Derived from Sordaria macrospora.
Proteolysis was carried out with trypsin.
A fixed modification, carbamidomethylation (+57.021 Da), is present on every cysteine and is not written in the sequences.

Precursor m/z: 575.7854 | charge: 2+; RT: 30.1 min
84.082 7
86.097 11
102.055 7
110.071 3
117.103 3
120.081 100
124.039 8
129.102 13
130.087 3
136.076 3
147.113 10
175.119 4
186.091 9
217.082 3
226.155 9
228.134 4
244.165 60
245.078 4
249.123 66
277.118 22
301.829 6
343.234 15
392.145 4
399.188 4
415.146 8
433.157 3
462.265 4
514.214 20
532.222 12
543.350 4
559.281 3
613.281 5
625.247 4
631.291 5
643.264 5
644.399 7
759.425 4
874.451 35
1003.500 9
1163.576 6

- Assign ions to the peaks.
  y(1) at 147.113, y(2) at 244.165, y(3) at 343.234, y(5) at 543.350, y(6) at 644.399, y(7) at 759.425, y(8) at 874.451, y(9) at 1003.500, b(2) at 277.118, b(3) at 392.145, y(1)-H2O at 129.102, y(1)-NH3 at 130.087, y(2)-H2O at 226.155, a(2) at 249.123, DT internal at 217.082, ED internal at 245.078, DDTT internal at 433.157, immonium K-NH3 at 84.082, immonium E at 102.055, immonium F at 120.081

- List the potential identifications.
  1. FEDDTTVVPK (prob. 99%)